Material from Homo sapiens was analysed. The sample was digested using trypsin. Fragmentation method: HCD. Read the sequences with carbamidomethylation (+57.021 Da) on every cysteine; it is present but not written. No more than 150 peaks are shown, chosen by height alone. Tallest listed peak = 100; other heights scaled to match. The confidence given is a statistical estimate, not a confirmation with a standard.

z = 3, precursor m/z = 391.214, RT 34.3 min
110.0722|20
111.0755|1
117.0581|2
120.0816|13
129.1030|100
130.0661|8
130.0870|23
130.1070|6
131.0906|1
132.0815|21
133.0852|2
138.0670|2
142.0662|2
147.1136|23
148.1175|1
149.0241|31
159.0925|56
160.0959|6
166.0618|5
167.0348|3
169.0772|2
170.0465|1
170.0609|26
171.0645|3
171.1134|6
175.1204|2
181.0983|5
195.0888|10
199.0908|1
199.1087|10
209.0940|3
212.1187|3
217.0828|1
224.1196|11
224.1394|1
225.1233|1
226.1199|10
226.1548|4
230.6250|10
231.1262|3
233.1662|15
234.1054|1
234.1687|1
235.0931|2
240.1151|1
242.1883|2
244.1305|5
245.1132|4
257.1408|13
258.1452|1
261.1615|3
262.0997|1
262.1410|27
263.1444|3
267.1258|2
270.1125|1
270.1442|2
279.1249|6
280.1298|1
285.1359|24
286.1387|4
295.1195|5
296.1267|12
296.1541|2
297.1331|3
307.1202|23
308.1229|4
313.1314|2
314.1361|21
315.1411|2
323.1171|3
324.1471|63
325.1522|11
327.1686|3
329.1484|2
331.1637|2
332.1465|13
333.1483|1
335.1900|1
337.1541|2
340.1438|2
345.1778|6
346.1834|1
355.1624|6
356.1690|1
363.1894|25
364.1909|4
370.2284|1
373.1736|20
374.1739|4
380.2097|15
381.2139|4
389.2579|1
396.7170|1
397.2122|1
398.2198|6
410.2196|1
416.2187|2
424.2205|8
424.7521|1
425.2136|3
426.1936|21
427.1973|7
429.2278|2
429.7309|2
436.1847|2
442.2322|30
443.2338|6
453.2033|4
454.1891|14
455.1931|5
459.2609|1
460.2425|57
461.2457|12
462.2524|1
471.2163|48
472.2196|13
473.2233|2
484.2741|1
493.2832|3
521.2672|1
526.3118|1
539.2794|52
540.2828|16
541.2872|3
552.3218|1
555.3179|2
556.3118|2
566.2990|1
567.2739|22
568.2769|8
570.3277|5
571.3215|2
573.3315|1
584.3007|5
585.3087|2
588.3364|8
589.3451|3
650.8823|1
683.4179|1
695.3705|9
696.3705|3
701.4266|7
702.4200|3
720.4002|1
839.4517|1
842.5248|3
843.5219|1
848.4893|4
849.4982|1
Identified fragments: 147.1136 is y1, 262.1410 is y2, 363.1894 is y3, 460.2425 is y4, 230.6250 is y4^2+, 588.3364 is y5, 701.4266 is y6, 848.4893 is y7, 424.7521 is y7^2+, 493.2832 is y8^2+, 324.1471 is b2, 471.2163 is b3, 584.3007 is b4, 129.1030 is y1-18, 130.0870 is y1-17, 244.1305 is y2-18, 245.1132 is y2-17, 345.1778 is y3-18, 442.2322 is y4-18, 570.3277 is y5-18, 683.4179 is y6-18, 484.2741 is y8-18^2+, 453.2033 is b3-18, 695.3705 is b5-17, 396.7170 is b6-17^2+, 296.1541 is a2, 171.1134 is internal PT-28, 181.0983 is internal PT-18, 199.1087 is internal PT, 217.0828 is internal TN[Deamidated], 226.1548 is internal KP, 233.1662 is internal FI-28, 242.1883 is internal IK, 257.1408 is internal HF-28, 261.1615 is internal FI, 285.1359 is internal HF, 296.1267 is internal PTN[Deamidated]-18, 314.1361 is internal PTN[Deamidated], 389.2579 is internal FIK, 398.2198 is internal HFI, 110.0722 is immonium H, 120.0816 is immonium F, 159.0925 is immonium W, 111.0755 is immonium H iso1, 130.1070 is y1-18 iso1, 131.0906 is y1-17 iso1, 148.1175 is y1 iso1, 160.0959 is immonium W iso1, 231.1262 is y4^2+ iso1, 234.1687 is internal FI-28 iso1, 258.1452 is internal HF-28 iso1, 263.1444 is y2 iso1, 286.1387 is internal HF iso1, 297.1331 is internal PTN[Deamidated]-18 iso1, 315.1411 is internal PTN[Deamidated] iso1, 325.1522 is b2 iso1, 346.1834 is y3-18 iso1, 364.1909 is y3 iso1, 443.2338 is y4-18 iso1, 461.2457 is y4 iso1, 462.2524 is y4 iso2, 472.2196 is b3 iso1, 473.2233 is b3 iso2, 585.3087 is b4 iso1, 589.3451 is y5 iso1, 696.3705 is b5-17 iso1, 849.4982 is y7 iso1
Sequences that fit:
- WHFIKPTN[Deamidated]K, probability 99%
Modified residues: deamidation on N8
Chemical formula: C57H82N14O13
Calculated monoisotopic mass: 1170.6186 Da
Protein: RELT-like protein 1 (RELL1, Q8IUW5)
Location: 200-208
Taxon: Homo sapiens
Residues the ladder does not order: none